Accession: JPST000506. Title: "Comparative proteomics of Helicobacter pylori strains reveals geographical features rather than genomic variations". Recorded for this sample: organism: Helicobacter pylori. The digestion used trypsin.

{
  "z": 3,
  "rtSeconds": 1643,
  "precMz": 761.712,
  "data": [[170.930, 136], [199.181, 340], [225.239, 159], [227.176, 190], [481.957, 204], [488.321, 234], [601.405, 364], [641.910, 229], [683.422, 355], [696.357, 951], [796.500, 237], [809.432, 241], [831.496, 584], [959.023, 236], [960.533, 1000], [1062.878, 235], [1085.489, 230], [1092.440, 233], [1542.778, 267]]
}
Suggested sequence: LLEWLNNEM[Oxidation]DSLISSDFLK
Match confidence: 0.60
Peak assignments:
y6	696.357
y7	809.432
b2	227.176
a2	199.181